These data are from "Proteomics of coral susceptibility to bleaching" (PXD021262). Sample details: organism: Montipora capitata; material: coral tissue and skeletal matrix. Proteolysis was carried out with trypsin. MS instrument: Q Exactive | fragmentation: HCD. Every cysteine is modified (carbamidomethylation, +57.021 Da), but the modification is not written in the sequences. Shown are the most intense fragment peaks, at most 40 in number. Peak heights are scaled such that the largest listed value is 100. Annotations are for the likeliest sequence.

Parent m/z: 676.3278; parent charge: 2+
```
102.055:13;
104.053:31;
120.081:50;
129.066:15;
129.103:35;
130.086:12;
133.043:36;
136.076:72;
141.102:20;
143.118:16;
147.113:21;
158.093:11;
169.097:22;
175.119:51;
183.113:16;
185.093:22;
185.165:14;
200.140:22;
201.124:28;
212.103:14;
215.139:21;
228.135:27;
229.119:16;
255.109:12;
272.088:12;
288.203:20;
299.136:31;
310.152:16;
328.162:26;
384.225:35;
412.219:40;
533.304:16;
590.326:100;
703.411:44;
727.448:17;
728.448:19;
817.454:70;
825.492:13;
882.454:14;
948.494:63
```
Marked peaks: {"175.119": "y1", "533.304": "y5", "590.326": "y6", "703.411": "y7", "817.454": "y8", "948.494": "y9", "129.066": "b2", "158.093": "y1-NH3", "255.109": "b4-H2O", "228.135": "int LGG", "104.053": "imm M"}
Candidate: AGSGMMNLGGSLTR
Estimated probability: 0.99
Close rivals: nothing close
Mods: none
Molecular formula: C53H94N18O19S2
Monoisotopic mass: 1350.6384 Da
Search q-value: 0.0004
Residues whose order the peaks leave open: A1-G2, S3-M5, G10-T13